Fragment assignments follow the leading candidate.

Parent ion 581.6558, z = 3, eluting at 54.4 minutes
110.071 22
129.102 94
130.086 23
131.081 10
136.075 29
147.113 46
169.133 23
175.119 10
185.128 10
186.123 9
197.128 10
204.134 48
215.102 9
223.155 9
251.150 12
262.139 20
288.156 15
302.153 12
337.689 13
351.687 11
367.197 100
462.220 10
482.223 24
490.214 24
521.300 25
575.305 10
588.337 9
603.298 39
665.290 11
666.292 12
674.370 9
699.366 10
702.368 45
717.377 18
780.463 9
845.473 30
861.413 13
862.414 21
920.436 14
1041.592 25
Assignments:
y1-18	129.102
y1	147.113
b7	702.368
b6	603.298
y7	845.473
y9^2+	521.300
y9	1041.592
b5	490.214
y1-17	130.086
int VP-28	169.133
imm H	110.071
y2	262.139
y6	717.377
int HL	251.150
b6^2+	302.153
b7^2+	351.687
a6	575.305
a2	131.081
y6-18	699.366
a5	462.220
int VP	197.128
int VD	215.102
y5	588.337
a7	674.370
int HL-28	223.155
Suggested sequence: SAGHHLVPVKENLVDK
Conf.: 99%
Precursor error: -1.1 ppm
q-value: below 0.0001
Protein match: Xaa-Pro aminopeptidase 1 (Xpnpep1, Q6P1B1)
Position in protein: 138-153
Protein's organism: Mus musculus
Precursor neutral mass: 1741.946 Da

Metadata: Sampled organism(s): Mus musculus. The protease here was trypsin. Note that the data were acquired on Orbitrap Exploris 480 with HCD fragmentation.